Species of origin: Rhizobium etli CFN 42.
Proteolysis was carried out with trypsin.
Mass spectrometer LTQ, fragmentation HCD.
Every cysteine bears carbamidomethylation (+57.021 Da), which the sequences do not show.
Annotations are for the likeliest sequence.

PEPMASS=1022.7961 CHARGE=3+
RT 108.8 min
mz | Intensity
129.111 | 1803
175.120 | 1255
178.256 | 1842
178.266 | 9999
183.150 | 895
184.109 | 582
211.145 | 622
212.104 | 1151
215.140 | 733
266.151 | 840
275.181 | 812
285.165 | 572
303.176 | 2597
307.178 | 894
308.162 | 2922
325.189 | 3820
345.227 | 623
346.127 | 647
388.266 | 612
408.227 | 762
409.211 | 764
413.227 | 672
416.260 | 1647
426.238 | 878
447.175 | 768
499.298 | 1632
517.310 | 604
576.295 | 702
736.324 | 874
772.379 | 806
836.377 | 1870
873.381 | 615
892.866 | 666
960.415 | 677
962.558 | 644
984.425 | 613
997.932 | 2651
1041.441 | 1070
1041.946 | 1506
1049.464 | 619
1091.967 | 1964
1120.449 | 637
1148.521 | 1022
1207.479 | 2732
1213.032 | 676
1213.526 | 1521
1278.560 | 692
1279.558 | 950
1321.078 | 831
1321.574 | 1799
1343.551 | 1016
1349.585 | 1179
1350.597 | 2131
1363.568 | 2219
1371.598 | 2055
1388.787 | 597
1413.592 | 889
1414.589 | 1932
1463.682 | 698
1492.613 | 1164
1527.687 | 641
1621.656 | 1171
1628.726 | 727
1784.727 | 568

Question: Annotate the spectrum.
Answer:
y1 175.12
internal PI-CO 183.15
a2 184.11
internal PI 211.15
b2 212.10
internal IT 215.14
b3-H2O 307.18
b3-NH3 308.16
b3 325.19
internal SEE 346.13
b4-H2O 408.23
b4-NH3 409.21
y3 413.23
b4 426.24
internal TSEE 447.18
y4 576.30
y5 736.32
y6 873.38
y14^2+ 892.87
y7 960.42
y16^2+ 997.93
y17^2+ 1041.44
y17^2+ isotope 1041.95
y18^2+ 1091.97
y8 1120.45
y19^2+ 1148.52
y9 1207.48
y20^2+ 1213.03
y20^2+ isotope 1213.53
y22^2+ 1321.08
y22^2+ isotope 1321.57
y11 1363.57
y23^2+ 1371.60
y12 1492.61
y13 1621.66
y14 1784.73

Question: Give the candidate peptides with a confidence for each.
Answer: NPITSEEITSPLYEEGVSCSHCYHTR
How sure: near certain, 99%

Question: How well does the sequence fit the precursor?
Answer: Theoretical m/z 1022.7904; mass error +5.5 ppm.